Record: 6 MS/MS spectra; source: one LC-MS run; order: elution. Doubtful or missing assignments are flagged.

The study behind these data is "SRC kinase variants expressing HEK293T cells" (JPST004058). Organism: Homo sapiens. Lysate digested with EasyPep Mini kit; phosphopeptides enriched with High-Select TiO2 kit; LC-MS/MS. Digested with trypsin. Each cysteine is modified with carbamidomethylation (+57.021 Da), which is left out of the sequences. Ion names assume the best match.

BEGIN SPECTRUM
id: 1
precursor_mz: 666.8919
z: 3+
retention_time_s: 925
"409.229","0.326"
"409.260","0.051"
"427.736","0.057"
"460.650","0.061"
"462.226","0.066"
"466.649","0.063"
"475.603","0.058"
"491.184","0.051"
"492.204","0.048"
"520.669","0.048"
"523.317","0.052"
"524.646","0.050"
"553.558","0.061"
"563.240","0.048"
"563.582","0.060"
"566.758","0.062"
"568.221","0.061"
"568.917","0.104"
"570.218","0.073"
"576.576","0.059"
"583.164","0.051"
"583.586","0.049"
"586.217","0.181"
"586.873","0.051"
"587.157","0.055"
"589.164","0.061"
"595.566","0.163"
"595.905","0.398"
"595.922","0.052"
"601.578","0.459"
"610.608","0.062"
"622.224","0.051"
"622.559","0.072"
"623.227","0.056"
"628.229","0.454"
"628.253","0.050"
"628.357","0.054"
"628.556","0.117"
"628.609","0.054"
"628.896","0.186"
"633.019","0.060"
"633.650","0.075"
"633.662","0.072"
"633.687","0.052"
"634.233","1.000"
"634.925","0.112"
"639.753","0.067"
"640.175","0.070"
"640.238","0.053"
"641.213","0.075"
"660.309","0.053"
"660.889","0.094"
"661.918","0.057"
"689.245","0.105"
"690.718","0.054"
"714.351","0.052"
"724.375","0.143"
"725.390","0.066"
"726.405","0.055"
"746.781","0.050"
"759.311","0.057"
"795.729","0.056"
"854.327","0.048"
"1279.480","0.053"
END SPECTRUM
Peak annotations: 409.229 (y3 +PHR); 724.375 (y6 +SDL); 568.221 (y9++ +DS[+79.9663]E); 795.729 (b14++); 524.646 (b10-H3PO4++); 589.164 (b11-H3PO4++); 634.233 (precursor-H3PO4+++); 660.889 (precursor-H2O+++)
Peptide matches:
* GSS[+79.9663]DGRGS[+79.9663]DS[+79.9663]ESDLPHR, long shot, 10%
* GS[+79.9663]S[+79.9663]DGRGSDS[+79.9663]ESDLPHR, long shot, 10%
* GS[+79.9663]SDGRGS[+79.9663]DS[+79.9663]ESDLPHR, long shot, 10%
* GS[+79.9663]S[+79.9663]DGRGS[+79.9663]DSESDLPHR, long shot, 5%

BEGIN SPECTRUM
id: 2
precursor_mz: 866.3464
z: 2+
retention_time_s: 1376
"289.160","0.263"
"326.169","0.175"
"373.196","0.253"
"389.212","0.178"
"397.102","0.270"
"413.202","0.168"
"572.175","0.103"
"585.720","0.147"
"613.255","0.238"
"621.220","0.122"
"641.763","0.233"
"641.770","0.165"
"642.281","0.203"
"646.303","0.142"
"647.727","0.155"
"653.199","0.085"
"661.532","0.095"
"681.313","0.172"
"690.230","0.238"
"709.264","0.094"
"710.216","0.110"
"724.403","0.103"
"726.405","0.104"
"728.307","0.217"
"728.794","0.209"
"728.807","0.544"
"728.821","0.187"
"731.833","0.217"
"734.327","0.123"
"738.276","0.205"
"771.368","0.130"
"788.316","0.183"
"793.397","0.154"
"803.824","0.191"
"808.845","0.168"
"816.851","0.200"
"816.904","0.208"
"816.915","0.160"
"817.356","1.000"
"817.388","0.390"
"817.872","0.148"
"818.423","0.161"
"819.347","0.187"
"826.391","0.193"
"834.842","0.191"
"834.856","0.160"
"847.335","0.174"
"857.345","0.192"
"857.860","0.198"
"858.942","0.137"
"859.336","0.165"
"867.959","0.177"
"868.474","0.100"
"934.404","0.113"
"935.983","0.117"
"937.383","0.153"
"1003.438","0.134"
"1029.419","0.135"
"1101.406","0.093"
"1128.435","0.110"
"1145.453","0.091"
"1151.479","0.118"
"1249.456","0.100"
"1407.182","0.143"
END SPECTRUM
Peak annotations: 389.212 (y3 +DVR); 734.327 (y6 +EDT); 934.404 (y8 +AE); 1101.406 (y9 +S[+79.9663]); 326.169 (b3 +PLD); 413.202 (b4 +S); 1029.419 (b10-H3PO4); 817.356 (precursor-H3PO4++)
Peptide matches:
* PLDSAM[+15.9949]S[+79.9663]AEEDTDVR, very likely, 85%
Precursor error: +4.4 ppm
Source protein: M-phase phosphoprotein 8 (MPHOSPH8, Q99549)
Species: Homo sapiens

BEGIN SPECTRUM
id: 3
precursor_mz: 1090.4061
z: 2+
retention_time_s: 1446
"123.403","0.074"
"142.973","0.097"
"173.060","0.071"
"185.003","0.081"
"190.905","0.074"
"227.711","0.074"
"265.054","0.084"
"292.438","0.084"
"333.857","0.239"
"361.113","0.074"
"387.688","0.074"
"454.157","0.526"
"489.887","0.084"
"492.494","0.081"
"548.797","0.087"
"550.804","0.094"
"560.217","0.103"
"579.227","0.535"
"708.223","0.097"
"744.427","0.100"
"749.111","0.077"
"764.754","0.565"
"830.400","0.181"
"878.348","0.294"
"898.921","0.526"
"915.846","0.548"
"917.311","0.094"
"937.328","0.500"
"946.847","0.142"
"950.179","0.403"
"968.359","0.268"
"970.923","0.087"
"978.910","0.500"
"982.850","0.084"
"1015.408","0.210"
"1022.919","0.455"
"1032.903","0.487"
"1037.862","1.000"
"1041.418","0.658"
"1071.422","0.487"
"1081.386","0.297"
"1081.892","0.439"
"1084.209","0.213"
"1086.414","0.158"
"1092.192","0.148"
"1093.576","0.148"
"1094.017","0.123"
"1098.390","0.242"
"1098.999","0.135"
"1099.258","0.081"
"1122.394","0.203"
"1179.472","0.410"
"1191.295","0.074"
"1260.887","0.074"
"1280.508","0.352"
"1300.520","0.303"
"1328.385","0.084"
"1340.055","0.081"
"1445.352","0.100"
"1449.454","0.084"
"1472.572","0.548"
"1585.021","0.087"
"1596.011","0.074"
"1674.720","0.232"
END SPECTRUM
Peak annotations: 579.227 (y5); 937.328 (y8 +EDN); 1300.520 (y11 +SYI); 1472.572 (y13 +GN[+0.9840]); 265.054 (b2 +S[+79.9663]P); 708.223 (b7); 454.157 (b5-H3PO4); 1041.418 (precursor-H3PO4++); 1081.386 (precursor-H2O++); 1081.892 (precursor-NH3++)
Peptide matches:
* S[+79.9663]PDGDGVGN[+0.9840]SYIEDNDDDSK, toss-up, 45%
* S[+79.9663]PDGDGVGNSYIEDNDDDSK as its M+1 isotope, long shot, 20%

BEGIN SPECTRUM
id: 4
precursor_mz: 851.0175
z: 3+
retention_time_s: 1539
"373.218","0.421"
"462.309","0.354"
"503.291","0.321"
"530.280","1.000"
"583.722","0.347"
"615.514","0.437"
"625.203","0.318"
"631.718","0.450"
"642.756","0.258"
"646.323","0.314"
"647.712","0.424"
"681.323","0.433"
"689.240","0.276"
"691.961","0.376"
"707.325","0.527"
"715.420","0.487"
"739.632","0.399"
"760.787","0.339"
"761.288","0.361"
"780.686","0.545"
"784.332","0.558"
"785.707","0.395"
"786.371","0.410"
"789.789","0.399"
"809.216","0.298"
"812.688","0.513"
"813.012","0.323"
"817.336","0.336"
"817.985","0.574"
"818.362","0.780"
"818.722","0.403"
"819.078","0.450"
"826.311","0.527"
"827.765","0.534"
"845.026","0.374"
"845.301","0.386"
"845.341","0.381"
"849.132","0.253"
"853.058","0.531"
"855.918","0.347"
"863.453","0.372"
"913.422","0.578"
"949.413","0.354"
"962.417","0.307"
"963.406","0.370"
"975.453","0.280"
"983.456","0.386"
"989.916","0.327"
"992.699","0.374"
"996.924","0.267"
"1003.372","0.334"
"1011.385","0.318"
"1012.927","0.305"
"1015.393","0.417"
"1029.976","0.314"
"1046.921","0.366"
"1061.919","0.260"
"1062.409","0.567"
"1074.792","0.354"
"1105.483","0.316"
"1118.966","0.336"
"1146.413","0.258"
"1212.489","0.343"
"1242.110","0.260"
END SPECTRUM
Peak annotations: 1011.385 (y16++); 530.280 (b5); 863.453 (b8 +PHV); 962.417 (b16++); 1012.927 (y17-H3PO4++); 913.422 (b16-H3PO4++); 996.924 (b17-H3PO4++); 818.362 (precursor-H3PO4+++); 845.341 (precursor-NH3+++)
Peptide matches:
* DSLITPHVSRS[+79.9663]S[+79.9663]TPRES[+79.9663]PCGK, long shot, 10%
* DSLITPHVS[+79.9663]RS[+79.9663]STPRES[+79.9663]PCGK, long shot, 10%
* DSLITPHVSRS[+79.9663]ST[+79.9663]PRES[+79.9663]PCGK, long shot, 10%
* DSLITPHVS[+79.9663]RSS[+79.9663]TPRES[+79.9663]PCGK, long shot, 10%

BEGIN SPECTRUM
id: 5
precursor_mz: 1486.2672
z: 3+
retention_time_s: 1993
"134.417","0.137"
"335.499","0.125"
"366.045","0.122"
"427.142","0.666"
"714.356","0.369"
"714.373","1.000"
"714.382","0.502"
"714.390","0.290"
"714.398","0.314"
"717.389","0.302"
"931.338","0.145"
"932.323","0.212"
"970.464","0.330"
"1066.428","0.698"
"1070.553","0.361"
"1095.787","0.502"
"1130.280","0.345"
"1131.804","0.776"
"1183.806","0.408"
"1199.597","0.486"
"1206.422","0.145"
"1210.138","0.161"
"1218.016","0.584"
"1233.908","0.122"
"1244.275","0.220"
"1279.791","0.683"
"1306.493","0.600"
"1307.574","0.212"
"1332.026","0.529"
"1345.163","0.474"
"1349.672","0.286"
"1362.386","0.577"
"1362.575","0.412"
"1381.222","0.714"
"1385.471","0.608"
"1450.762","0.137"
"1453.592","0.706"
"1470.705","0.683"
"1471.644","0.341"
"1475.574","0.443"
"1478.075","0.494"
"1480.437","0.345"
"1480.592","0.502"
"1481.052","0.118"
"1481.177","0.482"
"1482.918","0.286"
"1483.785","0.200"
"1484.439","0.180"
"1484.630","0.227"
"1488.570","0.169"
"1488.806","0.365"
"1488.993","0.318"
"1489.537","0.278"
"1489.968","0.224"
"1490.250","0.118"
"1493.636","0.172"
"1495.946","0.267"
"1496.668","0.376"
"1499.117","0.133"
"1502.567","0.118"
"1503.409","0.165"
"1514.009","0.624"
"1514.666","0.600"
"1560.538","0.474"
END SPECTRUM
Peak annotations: 714.382 (y6); 1070.553 (y9 +EQV); 1199.597 (y10 +E); 1362.575 (y22++); 931.338 (b9)
Peptide matches:
* EADEEGGENGPADQGFQPQEEEEREDS[+79.9663]DTEEQVPEALER as its M+2 isotope, toss-up, 50%
* EADEEGGEN[+0.9840]GPADQGFQPQEEEEREDSDT[+79.9663]EEQVPEALER as its M+1 isotope, long shot, 5%

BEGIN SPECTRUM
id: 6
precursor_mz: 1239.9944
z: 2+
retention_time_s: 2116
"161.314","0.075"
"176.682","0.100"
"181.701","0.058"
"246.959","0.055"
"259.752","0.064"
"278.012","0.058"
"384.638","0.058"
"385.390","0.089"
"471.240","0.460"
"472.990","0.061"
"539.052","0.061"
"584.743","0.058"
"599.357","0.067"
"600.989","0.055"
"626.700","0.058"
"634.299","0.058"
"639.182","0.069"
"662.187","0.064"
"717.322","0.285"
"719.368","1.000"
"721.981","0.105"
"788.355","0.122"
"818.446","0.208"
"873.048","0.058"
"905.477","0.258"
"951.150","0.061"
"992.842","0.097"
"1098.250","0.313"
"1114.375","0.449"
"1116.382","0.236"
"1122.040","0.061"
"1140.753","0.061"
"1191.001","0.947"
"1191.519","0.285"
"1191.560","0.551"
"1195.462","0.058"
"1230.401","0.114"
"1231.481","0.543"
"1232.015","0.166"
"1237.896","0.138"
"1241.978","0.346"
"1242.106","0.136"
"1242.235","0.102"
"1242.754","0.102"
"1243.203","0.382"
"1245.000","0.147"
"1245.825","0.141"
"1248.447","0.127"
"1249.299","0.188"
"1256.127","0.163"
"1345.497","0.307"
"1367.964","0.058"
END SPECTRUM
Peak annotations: 719.368 (y6); 818.446 (y7 +V); 905.477 (y8 +S); 717.322 (b7); 1114.375 (b10 +S[+79.9663]DD); 1191.001 (precursor-H3PO4++); 1231.481 (precursor-NH3++)
Peptide matches:
* PSVFGNDS[+79.9663]DDDDETSVSESLQR, long shot, 35%
* PSVFGNDSDDDDET[+79.9663]SVSESLQR, long shot, 20%